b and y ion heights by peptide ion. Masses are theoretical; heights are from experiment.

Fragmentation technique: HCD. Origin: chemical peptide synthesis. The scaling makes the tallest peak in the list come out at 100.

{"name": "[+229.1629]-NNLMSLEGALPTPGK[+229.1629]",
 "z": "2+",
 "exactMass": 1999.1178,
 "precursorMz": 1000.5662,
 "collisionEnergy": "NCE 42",
 "ions": {"344.213": [26, "b(1)"],"376.276": [34, "y(1)"],"433.297": [9, "y(2)"],"458.256": [57, "b(2)"],"530.350": [100, "y(3)"],"571.340": [45, "b(3)"],"631.398": [8, "y(4)"],"702.381": [26, "b(4)"],"728.450": [29, "y(5)"],"789.413": [26, "b(5)"],"841.534": [4, "y(6)"],"902.497": [8, "b(6)"],"912.572": [1, "y(7)"],"1031.539": [8, "b(7)"],"1088.561": [14, "b(8)"],"1159.598": [9, "b(9)"],"1272.682": [2, "b(10)"]}}

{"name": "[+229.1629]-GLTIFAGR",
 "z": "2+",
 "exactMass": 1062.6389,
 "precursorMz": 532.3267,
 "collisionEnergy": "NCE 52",
 "ions": {"175.119": [73, "y(1)"],"232.140": [15, "y(2)"],"287.192": [49, "b(1)"],"303.178": [14, "y(3)"],"400.276": [61, "b(2)"],"450.246": [12, "y(4)"],"501.323": [100, "b(3)"],"563.330": [6, "y(5)"],"614.407": [23, "b(4)"],"664.378": [4, "y(6)"],"761.476": [4, "b(5)"],"777.462": [1, "y(7)"]}}

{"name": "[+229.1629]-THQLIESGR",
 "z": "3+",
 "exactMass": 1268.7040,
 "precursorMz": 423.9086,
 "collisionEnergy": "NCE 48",
 "ions": {"175.119": [37, "y(1)"],"232.140": [9, "y(2)"],"234.642": [19, "b(2) 2+"],"298.671": [18, "b(3) 2+"],"319.172": [44, "y(3)"],"331.218": [100, "b(1)"],"448.215": [29, "y(4)"],"468.277": [65, "b(2)"],"561.299": [19, "y(5)"],"596.335": [7, "b(3)"],"674.383": [5, "y(6)"]}}

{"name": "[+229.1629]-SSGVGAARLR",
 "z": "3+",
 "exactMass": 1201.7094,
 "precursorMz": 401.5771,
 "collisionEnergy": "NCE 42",
 "ions": {"175.119": [45, "y(1)"],"258.174": [2, "y(4) 2+"],"288.203": [15, "y(2)"],"293.693": [2, "y(5) 2+"],"317.202": [10, "b(1)"],"322.204": [8, "y(6) 2+"],"371.738": [4, "y(7) 2+"],"400.248": [7, "y(8) 2+"],"404.234": [29, "b(2)"],"443.764": [11, "y(9) 2+"],"458.264": [4, "b(8) 2+"],"461.256": [100, "b(3)"],"515.341": [2, "y(4)"],"560.324": [9, "b(4)"],"586.378": [3, "y(5)"],"617.346": [20, "b(5)"],"643.400": [12, "y(6)"],"688.383": [4, "b(6)"],"759.420": [2, "b(7)"],"799.490": [2, "y(8)"],"886.522": [2, "y(9)"]}}

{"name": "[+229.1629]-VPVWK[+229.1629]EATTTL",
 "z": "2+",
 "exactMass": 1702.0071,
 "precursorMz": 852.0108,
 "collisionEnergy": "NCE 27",
 "ions": {"233.150": [2, "y(2)"],"329.239": [100, "b(1)"],"525.360": [4, "b(3)"],"534.852": [3, "b(5) 2+"],"589.835": [2, "y(8) 2+"],"599.373": [8, "b(6) 2+"],"634.892": [12, "b(7) 2+"],"685.416": [16, "b(8) 2+"],"687.895": [20, "y(10) 2+"],"711.439": [2, "b(4)"],"735.940": [23, "b(9) 2+"],"786.464": [29, "b(10) 2+"],"992.583": [4, "y(7)"],"1178.662": [5, "y(8)"],"1374.783": [63, "y(10)"]}}

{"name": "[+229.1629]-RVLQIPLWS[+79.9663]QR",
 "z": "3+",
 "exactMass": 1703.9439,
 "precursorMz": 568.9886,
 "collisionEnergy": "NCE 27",
 "ions": {"175.119": [40, "y(1)"],"299.716": [7, "b(3) 2+"],"303.178": [100, "y(2)"],"363.745": [45, "b(4) 2+"],"420.287": [94, "b(5) 2+"],"433.700": [14, "y(6) 2+"],"468.813": [14, "b(6) 2+"],"525.355": [29, "b(7) 2+"],"618.395": [9, "b(8) 2+"],"726.482": [20, "b(4)"],"839.566": [20, "b(5)"],"866.392": [17, "y(6)"]}}

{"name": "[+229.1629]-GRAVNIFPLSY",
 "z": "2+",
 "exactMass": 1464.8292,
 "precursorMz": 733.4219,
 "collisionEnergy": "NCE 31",
 "ions": {"182.081": [9, "y(1)"],"269.113": [22, "y(2)"],"364.224": [11, "b(5) 2+"],"382.197": [3, "y(3)"],"420.766": [22, "b(6) 2+"],"443.293": [2, "b(2)"],"479.250": [43, "y(4)"],"494.301": [82, "b(7) 2+"],"542.827": [71, "b(8) 2+"],"599.369": [70, "b(9) 2+"],"613.398": [3, "b(4)"],"626.318": [9, "y(5)"],"642.885": [46, "b(10) 2+"],"727.441": [10, "b(5)"],"840.525": [27, "b(6)"],"987.594": [100, "b(7)"],"1197.731": [11, "b(9)"],"1284.763": [2, "b(10)"]}}

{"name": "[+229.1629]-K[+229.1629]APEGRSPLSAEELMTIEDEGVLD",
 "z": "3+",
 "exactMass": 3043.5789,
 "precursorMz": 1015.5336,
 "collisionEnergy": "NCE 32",
 "ions": {"247.129": [52, "y(2)"],"442.784": [8, "b(4) 2+"],"549.345": [6, "b(6) 2+"],"587.428": [13, "b(1)"],"592.861": [6, "b(7) 2+"],"658.465": [8, "b(2)"],"697.930": [11, "b(9) 2+"],"741.446": [11, "b(10) 2+"],"776.964": [16, "b(11) 2+"],"841.486": [31, "b(12) 2+"],"884.561": [11, "b(4)"],"906.007": [69, "b(13) 2+"],"962.549": [97, "b(14) 2+"],"1028.069": [98, "b(15) 2+"],"1078.593": [71, "b(16) 2+"],"1135.135": [39, "b(17) 2+"],"1199.656": [50, "b(18) 2+"],"1257.170": [58, "b(19) 2+"],"1321.691": [27, "b(20) 2+"],"1350.202": [100, "b(21) 2+"],"1399.736": [24, "b(22) 2+"]}}

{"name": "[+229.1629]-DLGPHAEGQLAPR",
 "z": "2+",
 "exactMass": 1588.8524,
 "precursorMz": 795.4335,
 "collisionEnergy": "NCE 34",
 "ions": {"175.119": [15, "y(1)"],"272.172": [28, "y(2)"],"343.209": [14, "y(3)"],"345.197": [100, "b(1)"],"410.729": [8, "b(6) 2+"],"456.293": [8, "y(4)"],"458.281": [44, "b(2)"],"475.251": [13, "b(7) 2+"],"489.759": [8, "y(9) 2+"],"503.761": [13, "b(8) 2+"],"515.303": [49, "b(3)"],"538.286": [9, "y(10) 2+"],"566.797": [14, "y(11) 2+"],"567.791": [64, "b(9) 2+"],"584.352": [4, "y(5)"],"612.355": [6, "b(4)"],"623.339": [35, "y(12) 2+"],"624.333": [37, "b(10) 2+"],"641.373": [45, "y(6)"],"659.851": [25, "b(11) 2+"],"708.378": [2, "b(12) 2+"],"749.414": [27, "b(5)"],"770.416": [20, "y(7)"],"820.451": [14, "b(6)"],"841.453": [31, "y(8)"],"949.494": [18, "b(7)"],"978.512": [9, "y(9)"],"1006.516": [3, "b(8)"],"1075.564": [29, "y(10)"],"1132.586": [35, "y(11)"],"1134.574": [8, "b(9)"],"1245.670": [32, "y(12)"],"1247.658": [9, "b(10)"],"1318.695": [10, "b(11)"],"1415.748": [3, "b(12)"]}}

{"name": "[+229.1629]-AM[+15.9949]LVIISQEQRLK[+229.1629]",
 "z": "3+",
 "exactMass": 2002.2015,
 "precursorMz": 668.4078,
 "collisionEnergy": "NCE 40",
 "ions": {"301.207": [70, "b(1)"],"323.234": [5, "y(3) 2+"],"376.276": [100, "y(1)"],"387.263": [98, "y(4) 2+"],"448.243": [20, "b(2)"],"451.785": [8, "y(5) 2+"],"489.360": [71, "y(2)"],"515.814": [12, "y(6) 2+"],"559.330": [21, "y(7) 2+"],"561.327": [31, "b(3)"],"615.872": [24, "y(8) 2+"],"660.395": [48, "b(4)"],"672.414": [36, "y(9) 2+"],"721.948": [39, "y(10) 2+"],"757.932": [2, "b(11) 2+"],"778.490": [35, "y(11) 2+"],"886.563": [19, "b(6)"],"902.562": [11, "y(5)"],"973.595": [4, "b(7)"],"1030.621": [12, "y(6)"],"1101.654": [19, "b(8)"],"1117.653": [73, "y(7)"],"1230.737": [62, "y(8)"],"1343.821": [52, "y(9)"],"1442.889": [18, "y(10)"],"1555.973": [8, "y(11)"],"1627.940": [16, "b(12)"]}}

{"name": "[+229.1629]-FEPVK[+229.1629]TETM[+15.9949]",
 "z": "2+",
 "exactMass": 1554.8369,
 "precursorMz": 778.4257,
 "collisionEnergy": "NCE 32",
 "ions": {"377.239": [33, "b(1)"],"506.281": [100, "b(2)"],"530.334": [33, "b(5) 2+"],"580.858": [22, "b(6) 2+"],"645.379": [89, "b(7) 2+"],"695.903": [56, "b(8) 2+"],"702.402": [11, "b(4)"],"1050.570": [33, "y(7)"]}}

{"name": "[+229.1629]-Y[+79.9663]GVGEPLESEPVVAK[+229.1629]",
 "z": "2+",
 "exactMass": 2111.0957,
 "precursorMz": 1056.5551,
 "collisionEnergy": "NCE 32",
 "ions": {"376.276": [52, "y(1)"],"447.313": [55, "y(2)"],"473.200": [25, "b(1)"],"530.221": [12, "b(2)"],"546.381": [32, "y(3)"],"629.290": [29, "b(3)"],"645.450": [2, "y(4)"],"649.382": [2, "y(10) 2+"],"686.311": [16, "b(4)"],"742.502": [82, "y(5)"],"815.354": [100, "b(5)"],"871.545": [9, "y(6)"],"912.407": [4, "b(6)"],"958.577": [31, "y(7)"],"1025.491": [15, "b(7)"],"1087.620": [12, "y(8)"],"1154.533": [20, "b(8)"],"1200.704": [2, "y(9)"],"1241.565": [3, "b(9)"],"1297.756": [48, "y(10)"],"1370.608": [20, "b(10)"],"1426.799": [4, "y(11)"],"1483.821": [11, "y(12)"],"1566.729": [5, "b(12)"],"1582.889": [2, "y(13)"],"1639.910": [5, "y(14)"],"1665.797": [9, "b(13)"],"1736.835": [4, "b(14)"]}}

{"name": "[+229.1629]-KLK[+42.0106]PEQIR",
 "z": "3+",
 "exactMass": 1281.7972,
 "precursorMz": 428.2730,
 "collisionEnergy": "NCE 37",
 "ions": {"175.119": [19, "y(1)"],"288.203": [3, "y(2)"],"321.231": [14, "b(3) 2+"],"321.682": [12, "y(5) 2+"],"406.735": [2, "y(6) 2+"],"416.262": [15, "y(3)"],"471.349": [30, "b(2)"],"545.304": [15, "y(4)"],"641.455": [4, "b(3)"],"642.357": [100, "y(5)"],"812.462": [3, "y(6)"]}}